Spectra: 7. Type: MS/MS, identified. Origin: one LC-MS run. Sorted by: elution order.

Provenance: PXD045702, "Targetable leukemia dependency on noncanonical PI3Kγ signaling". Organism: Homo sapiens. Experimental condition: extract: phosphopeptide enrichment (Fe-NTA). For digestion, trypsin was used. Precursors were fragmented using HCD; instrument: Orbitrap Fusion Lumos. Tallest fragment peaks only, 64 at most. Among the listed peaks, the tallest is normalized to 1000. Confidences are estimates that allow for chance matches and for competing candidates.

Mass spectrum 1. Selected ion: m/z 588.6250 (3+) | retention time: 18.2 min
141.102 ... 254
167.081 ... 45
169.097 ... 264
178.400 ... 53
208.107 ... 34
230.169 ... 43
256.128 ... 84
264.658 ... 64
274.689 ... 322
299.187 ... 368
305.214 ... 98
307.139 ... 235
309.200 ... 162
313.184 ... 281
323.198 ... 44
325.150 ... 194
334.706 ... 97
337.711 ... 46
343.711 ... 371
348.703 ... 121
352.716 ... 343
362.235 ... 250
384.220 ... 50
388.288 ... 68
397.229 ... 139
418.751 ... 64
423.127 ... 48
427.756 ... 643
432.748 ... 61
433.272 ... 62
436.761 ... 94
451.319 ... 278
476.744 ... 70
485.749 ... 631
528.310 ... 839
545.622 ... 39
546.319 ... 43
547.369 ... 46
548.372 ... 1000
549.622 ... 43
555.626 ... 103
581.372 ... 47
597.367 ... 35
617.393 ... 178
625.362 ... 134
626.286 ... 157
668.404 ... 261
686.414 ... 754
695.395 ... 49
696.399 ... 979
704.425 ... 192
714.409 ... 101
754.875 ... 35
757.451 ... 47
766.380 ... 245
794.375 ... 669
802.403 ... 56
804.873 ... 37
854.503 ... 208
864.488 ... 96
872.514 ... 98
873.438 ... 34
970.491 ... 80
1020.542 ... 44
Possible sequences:
#1 (tmtpro)-GPS(ph)PAPASS(ph)PK(tmtpro) | firm, 99%
PTMs: a TMTpro tag on the N-terminus, phosphorylation on S3, phosphorylation on S9 and a TMTpro tag on K11; Molecular formula: C59[13C]14H122N14[15N]4O27P2; Bonds covered: 7 of 10; Protein match: Splicing factor, arginine/serine-rich 19 (SCAF1, Q9H7N4); Order not fixed by the main ion series: P2-S3, P4-A5, S8-S9
Fragment annotation: 141.102: internal PA-CO, 169.097: internal PA, 256.128: internal PAS, 274.689: y2^2, 305.214: cleaved tag, 309.200: y3-H3PO4^2, 352.716: y4-H3PO4^2, 362.235: b1, 423.127: internal PASS(ph), 436.761: y6-H3PO4^2, 451.319: y1, 476.744: y6-H2O^2, 485.749: y6^2, 528.310: b3-H3PO4, 548.372: y2, 617.393: y3-H3PO4, 625.362: b4-H3PO4, 626.286: b3, 696.399: b5-H3PO4, 704.425: y4-H3PO4, 766.380: a5, 794.375: b5, 802.403: y4, 864.488: b7-H3PO4, 872.514: y6-H3PO4, 873.438: y5, 970.491: y6

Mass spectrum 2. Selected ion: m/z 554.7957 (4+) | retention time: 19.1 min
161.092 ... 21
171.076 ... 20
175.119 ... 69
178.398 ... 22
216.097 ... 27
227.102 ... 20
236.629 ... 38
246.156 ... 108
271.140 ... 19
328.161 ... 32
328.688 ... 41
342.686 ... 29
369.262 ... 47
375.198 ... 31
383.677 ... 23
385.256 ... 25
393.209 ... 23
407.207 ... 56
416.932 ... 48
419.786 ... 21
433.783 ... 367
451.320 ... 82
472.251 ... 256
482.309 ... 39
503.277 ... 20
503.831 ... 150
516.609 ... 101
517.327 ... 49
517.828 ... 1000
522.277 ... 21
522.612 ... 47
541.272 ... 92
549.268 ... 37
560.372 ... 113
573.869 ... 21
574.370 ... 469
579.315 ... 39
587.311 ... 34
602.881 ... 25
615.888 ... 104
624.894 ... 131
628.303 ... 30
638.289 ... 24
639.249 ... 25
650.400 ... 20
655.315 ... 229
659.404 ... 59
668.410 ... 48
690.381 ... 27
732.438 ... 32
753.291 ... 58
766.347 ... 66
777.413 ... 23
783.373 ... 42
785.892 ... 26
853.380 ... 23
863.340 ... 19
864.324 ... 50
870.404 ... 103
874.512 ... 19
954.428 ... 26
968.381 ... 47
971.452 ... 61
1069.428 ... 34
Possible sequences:
#1 (tmtpro)-K(tmtpro)EPAITSQNS(ph)PEAR | firm, 99%
PTMs: a TMTpro tag on the N-terminus, a TMTpro tag on K1 and phosphorylation on S10; Molecular formula: C79[13C]14H157N22[15N]4O33P; Bonds covered: 13 of 13; Protein match: Transcription elongation factor A protein 1 (TCEA1, P23193); Order not fixed by the main ion series: none
Fragment annotation: 175.119: y1, 216.097: internal SQ, 227.102: internal EP, 236.629: y4^2, 246.156: y2, 271.140: y5-H3PO4^2, 328.161: y6-H3PO4^2, 369.262: b1^2, 375.198: y3, 433.783: b2^2, 472.251: y4, 482.309: b3^2, 517.828: b4^2, 541.272: y5-H3PO4, 574.370: b5^2, 615.888: b6-H2O^2, 624.894: b6^2, 639.249: y5, 655.315: y6-H3PO4, 659.404: b7-H2O^2, 668.410: b7^2, 732.438: b8^2, 753.291: y6, 783.373: y7-H3PO4, 863.340: y7-H2O, 864.324: y7-NH3, 870.404: y8-H3PO4, 968.381: y8, 971.452: y9-H3PO4, 1069.428: y9

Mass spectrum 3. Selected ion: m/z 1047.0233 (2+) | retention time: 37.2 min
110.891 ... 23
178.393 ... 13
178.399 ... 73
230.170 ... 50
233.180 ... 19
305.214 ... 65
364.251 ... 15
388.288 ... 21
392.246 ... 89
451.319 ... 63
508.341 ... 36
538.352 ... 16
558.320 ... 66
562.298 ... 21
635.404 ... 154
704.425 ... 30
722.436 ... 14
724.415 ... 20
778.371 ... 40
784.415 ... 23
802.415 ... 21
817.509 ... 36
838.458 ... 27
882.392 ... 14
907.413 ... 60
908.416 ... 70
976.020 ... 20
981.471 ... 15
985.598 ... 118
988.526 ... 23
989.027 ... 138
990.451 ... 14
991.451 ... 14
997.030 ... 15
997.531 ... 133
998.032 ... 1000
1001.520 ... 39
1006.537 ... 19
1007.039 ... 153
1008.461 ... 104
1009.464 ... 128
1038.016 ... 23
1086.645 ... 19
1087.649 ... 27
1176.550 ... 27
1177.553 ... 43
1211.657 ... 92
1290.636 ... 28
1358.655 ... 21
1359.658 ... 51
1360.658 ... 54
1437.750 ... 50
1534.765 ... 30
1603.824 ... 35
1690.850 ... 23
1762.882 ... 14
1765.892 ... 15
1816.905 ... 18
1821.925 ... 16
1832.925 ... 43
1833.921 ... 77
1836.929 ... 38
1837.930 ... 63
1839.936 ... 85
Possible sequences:
#1 (tmtpro)-SPS(ph)PEPIYNSEGK(tmtpro) | firm, 99%
PTMs: a TMTpro tag on the N-terminus, phosphorylation on S3 and a TMTpro tag on K13; Molecular formula: C77[13C]14H144N17[15N]4O32P; Bonds covered: 8 of 12; Protein match: Splicing factor 1 (SF1, Q15637); Order not fixed by the main ion series: P2-S3, P4-E5, P6-I7, S10-E11
Fragment annotation: 305.214: cleaved tag, 364.251: a1, 392.246: b1, 451.319: y1, 508.341: y2, 558.320: b3-H3PO4, 724.415: y4, 784.415: b5-H3PO4, 802.415: y12-H3PO4^2, 838.458: y5, 882.392: b5, 998.032: precursor-H3PO4^2, 1001.520: y6, 1038.016: precursor-H2O^2, 1211.657: y8, 1437.750: y10, 1603.824: y12-H3PO4

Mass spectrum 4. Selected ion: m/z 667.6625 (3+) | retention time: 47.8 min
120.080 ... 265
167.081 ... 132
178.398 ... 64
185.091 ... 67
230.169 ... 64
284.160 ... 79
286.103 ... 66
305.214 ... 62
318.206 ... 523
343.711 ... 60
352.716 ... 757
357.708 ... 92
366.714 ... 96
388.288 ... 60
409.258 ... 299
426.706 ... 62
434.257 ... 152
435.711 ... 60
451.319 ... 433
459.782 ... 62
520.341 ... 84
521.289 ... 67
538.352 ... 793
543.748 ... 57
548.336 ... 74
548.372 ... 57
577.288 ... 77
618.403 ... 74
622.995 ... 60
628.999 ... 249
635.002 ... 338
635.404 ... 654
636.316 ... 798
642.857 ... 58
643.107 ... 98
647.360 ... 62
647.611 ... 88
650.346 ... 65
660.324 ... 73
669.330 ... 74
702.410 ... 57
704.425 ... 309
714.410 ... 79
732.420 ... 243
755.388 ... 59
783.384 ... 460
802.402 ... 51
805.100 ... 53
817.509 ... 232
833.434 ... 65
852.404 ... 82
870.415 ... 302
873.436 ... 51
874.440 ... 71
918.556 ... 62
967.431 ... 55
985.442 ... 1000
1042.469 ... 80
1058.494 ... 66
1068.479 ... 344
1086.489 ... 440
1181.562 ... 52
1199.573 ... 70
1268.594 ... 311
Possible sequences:
#1 (tmtpro)-ESDFSDTLS(ph)PSK(tmtpro) | firm, 99%
PTMs: a TMTpro tag on the N-terminus, phosphorylation on S9 and a TMTpro tag on K12; Molecular formula: C71[13C]14H136N15[15N]4O33P; Bonds covered: 11 of 11; Protein match: Sarcolemmal membrane-associated protein (SLMAP, Q14BN4); Order not fixed by the main ion series: none
Fragment annotation: 120.080: F immonium, 167.081: internal PS-H2O, 185.091: internal PS, 305.214: cleaved tag, 318.206: y3^2, 352.716: y4-H3PO4^2, 409.258: y5-H3PO4^2, 434.257: b1, 451.319: y1, 459.782: y6-H3PO4^2, 520.341: y2-H2O, 521.289: b2, 538.352: y2, 635.002: precursor-H3PO4^3, 635.404: y3, 636.316: b3, 704.425: y4-H3PO4, 755.388: a4, 783.384: b4, 802.402: y4, 817.509: y5-H3PO4, 852.404: b5-H2O, 870.415: b5, 918.556: y6-H3PO4, 967.431: b6-H2O, 985.442: b6, 1058.494: a7, 1068.479: b7-H2O, 1086.489: b7, 1181.562: b8-H2O, 1199.573: b8, 1268.594: b9-H3PO4

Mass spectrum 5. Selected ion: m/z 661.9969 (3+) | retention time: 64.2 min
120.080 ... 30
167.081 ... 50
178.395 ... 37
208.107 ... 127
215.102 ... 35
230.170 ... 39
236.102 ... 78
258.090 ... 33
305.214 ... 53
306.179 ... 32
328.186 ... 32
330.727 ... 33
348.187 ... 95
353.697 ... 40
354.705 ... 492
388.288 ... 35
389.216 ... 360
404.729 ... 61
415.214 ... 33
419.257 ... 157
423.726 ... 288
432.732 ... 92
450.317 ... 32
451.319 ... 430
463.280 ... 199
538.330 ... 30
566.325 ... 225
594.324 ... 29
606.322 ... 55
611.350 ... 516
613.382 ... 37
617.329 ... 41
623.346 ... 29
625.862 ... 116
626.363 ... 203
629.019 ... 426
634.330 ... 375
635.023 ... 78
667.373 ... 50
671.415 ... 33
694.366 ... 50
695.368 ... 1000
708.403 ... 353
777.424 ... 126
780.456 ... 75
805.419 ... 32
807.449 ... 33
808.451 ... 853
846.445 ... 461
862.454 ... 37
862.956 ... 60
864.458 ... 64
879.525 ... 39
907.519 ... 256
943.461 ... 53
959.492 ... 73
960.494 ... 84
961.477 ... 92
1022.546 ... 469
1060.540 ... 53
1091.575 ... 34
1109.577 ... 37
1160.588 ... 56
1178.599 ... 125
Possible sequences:
#1 (tmtpro)-NFELVDSS(ph)PC(cam)K(tmtpro) | firm, 99%
PTMs: a TMTpro tag on the N-terminus, phosphorylation on S8, carbamidomethylation on C10 and a TMTpro tag on K11; Molecular formula: C71[13C]14H137N16[15N]4O29PS; Bonds covered: 10 of 10; Protein match: Serine/threonine-protein kinase greatwall (MASTL, Q96GX5); Order not fixed by the main ion series: none
Fragment annotation: 120.080: F immonium, 215.102: internal VD, 258.090: internal PC(cam), 305.214: cleaved tag, 306.179: y2^2, 328.186: internal LVD, 354.705: y3^2, 389.216: y4-H3PO4^2, 419.257: b1, 432.732: y5-H3PO4^2, 451.319: y1, 538.330: a2, 566.325: b2, 594.324: y2-NH3, 611.350: y2, 667.373: a3, 695.368: b3, 708.403: y3, 777.424: y4-H3PO4, 780.456: a4, 808.451: b4, 864.458: y5-H3PO4, 879.525: a5, 907.519: b5, 1022.546: b6, 1091.575: b7-H2O, 1109.577: b7, 1178.599: b8-H3PO4

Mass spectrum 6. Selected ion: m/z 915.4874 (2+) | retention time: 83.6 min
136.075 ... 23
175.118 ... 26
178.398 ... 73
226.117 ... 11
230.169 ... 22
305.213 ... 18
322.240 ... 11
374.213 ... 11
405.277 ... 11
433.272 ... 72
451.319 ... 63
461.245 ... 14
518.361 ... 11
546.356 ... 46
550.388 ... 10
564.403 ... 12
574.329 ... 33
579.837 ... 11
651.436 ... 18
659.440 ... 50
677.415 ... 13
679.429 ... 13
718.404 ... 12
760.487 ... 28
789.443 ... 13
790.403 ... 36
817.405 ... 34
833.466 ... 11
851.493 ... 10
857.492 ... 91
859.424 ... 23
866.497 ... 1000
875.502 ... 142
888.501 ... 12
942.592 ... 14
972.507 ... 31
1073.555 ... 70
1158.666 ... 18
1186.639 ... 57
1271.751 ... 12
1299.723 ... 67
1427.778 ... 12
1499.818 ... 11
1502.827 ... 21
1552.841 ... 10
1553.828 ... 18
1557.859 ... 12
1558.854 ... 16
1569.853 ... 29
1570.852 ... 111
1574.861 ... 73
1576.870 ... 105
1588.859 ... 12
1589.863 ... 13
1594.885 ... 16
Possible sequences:
#1 (tmtpro)-QLLTLS(ph)SELSQAR | firm, 98%
PTMs: a TMTpro tag on the N-terminus and phosphorylation on S6; Molecular formula: C69[13C]7H134N19[15N]2O28P; Bonds covered: 9 of 12; Protein match: Ezrin (EZR, P15311); Order not fixed by the main ion series: L5-S6, S7-E8, Q11-A12
Fragment annotation: 175.118: y1, 305.213: cleaved tag, 374.213: y3, 405.277: a1, 433.272: b1, 461.245: y4, 518.361: a2, 546.356: b2, 574.329: y5, 659.440: b3, 760.487: b4, 790.403: y7, 859.424: y8-H3PO4, 866.497: precursor-H3PO4^2, 942.592: b6-H3PO4, 972.507: y9-H3PO4, 1073.555: y10-H3PO4, 1158.666: b8-H3PO4, 1186.639: y11-H3PO4, 1271.751: b9-H3PO4, 1299.723: y12-H3PO4

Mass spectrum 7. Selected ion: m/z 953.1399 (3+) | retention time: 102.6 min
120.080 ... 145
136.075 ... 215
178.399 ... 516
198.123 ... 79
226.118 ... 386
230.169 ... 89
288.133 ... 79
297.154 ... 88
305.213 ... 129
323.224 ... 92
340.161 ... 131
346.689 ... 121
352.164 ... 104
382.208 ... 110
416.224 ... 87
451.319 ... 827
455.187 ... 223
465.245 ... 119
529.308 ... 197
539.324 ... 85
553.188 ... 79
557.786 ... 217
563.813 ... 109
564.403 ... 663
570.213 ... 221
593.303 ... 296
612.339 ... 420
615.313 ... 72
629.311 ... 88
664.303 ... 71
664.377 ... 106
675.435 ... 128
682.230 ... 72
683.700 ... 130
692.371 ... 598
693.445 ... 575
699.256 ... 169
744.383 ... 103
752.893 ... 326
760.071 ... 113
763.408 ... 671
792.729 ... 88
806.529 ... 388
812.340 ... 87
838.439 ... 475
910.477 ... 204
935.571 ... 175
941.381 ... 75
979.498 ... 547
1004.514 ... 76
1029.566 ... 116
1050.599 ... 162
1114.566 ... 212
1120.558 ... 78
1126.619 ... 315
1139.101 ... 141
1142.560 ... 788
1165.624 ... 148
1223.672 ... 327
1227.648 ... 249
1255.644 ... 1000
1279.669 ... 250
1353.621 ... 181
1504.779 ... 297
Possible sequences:
#1 (tmtpro)-C(cam)QVAFS(ph)YLPQNDDELELK(tmtpro) | firm, 99%
PTMs: a TMTpro tag on the N-terminus, carbamidomethylation on C1, phosphorylation on S6 and a TMTpro tag on K18; Molecular formula: C111[13C]14H196N25[15N]4O42PS; Bonds covered: 14 of 17; Protein match: SH3 domain-containing kinase-binding protein 1 (SH3KBP1, Q96B97); Order not fixed by the main ion series: S6-L8, P9-Q10
Fragment annotation: 120.080: F immonium, 136.075: Y immonium, 198.123: internal PQ-CO, 226.118: internal PQ, 305.213: cleaved tag, 340.161: internal PQN, 451.319: y1, 455.187: internal PQND, 465.245: b1, 564.403: y2, 570.213: internal PQNDD, 593.303: b2, 664.377: a3, 675.435: y3-H2O, 692.371: b3, 693.445: y3, 699.256: internal PQNDDE, 744.383: y10-NH3^2, 752.893: y10^2, 763.408: b4, 806.529: y4, 910.477: b5, 935.571: y5, 979.498: b6-H3PO4, 1050.599: y6, 1142.560: b7-H3PO4, 1165.624: y7, 1255.644: b8-H3PO4, 1279.669: y8, 1353.621: b8, 1504.779: y10